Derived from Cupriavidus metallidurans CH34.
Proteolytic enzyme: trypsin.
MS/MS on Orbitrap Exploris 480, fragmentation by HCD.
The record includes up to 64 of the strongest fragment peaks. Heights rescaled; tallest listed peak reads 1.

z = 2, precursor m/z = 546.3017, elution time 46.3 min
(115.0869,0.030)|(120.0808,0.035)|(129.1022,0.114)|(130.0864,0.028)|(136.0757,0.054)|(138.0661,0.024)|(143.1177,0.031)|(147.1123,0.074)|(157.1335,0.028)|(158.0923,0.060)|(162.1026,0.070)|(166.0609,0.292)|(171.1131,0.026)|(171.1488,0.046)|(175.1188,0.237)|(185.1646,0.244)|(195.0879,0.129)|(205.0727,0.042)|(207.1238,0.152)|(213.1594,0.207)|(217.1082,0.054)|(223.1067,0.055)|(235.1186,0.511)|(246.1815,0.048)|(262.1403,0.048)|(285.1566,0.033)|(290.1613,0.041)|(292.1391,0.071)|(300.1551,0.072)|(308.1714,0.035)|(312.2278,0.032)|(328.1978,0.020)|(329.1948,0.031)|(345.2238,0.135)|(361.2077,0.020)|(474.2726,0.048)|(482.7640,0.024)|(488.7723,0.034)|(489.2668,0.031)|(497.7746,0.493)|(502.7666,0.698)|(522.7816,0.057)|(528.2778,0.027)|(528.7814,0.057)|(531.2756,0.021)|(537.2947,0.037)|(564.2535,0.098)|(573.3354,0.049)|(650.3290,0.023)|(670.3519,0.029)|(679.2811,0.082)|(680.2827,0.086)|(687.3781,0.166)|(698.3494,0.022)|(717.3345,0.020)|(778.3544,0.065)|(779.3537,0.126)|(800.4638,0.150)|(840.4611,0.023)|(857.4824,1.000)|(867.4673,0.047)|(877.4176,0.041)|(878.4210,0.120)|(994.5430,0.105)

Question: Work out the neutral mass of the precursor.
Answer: Multiplying (m/z − 1.00728) by 2 gives a neutral mass of 1090.589 Da.

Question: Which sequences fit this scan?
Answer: PHGINVEGLR
Est. probability: 99%

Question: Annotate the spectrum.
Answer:
y8	857.4824
b2	235.1186
y9^2	497.7746
y1	175.1188
y6	687.3781
a2	207.1238
y7	800.4638
y3	345.2238
internal HG	195.0879
y9	994.5430
internal EGL	300.1551
b3	292.1391
y1-NH3	158.0923
b2-H2O	217.1082
y5	573.3354
p-H2O^2	537.2947
internal HGI	308.1714
y9-H2O^2	488.7723
internal GIN	285.1566
internal GI-CO	143.1177
y6-NH3	670.3519
internal GI	171.1131
y8-NH3	840.4611
y3-NH3	328.1978

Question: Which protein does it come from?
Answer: Acyl-[acyl-carrier-protein]--UDP-N-acetylglucosamine O-acyltransferase (lpxA, Q1LNE6), residues 194 to 203.

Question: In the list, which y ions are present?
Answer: y1, y3, y5, y6, y7, y8 and y9.

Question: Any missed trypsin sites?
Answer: None present.